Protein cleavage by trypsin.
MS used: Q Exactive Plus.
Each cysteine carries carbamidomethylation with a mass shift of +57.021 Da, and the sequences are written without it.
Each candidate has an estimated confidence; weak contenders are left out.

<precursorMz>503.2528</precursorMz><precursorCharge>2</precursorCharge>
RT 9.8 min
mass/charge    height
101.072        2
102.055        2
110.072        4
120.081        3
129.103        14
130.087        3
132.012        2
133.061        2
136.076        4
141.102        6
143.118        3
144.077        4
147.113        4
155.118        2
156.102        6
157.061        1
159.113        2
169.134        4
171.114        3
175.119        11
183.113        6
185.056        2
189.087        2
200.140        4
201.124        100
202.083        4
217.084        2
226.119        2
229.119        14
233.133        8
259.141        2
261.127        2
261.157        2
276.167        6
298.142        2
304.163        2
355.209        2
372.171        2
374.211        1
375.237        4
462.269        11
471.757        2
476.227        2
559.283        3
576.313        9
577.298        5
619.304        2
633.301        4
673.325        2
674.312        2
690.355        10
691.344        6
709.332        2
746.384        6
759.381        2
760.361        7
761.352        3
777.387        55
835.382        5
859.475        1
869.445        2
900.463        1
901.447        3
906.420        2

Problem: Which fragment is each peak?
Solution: 175.119: y1, 201.124: a2, 202.083: int SN, 229.119: b2, 259.141: y2-NH3, 276.167: y2, 298.142: b3-H2O, 375.237: y3, 462.269: y4, 559.283: y5-NH3, 576.313: y5, 673.325: y6-NH3, 690.355: y6, 759.381: y7-H2O, 760.361: y7-NH3, 777.387: y7

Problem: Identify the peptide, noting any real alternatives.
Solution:
1. DISNNSVTR (0.99)

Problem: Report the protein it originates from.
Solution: Cytochrome c oxidase subunit ApiCOX25, putative (PF3D7_1465000, Q8IKI8), residues 90 to 98.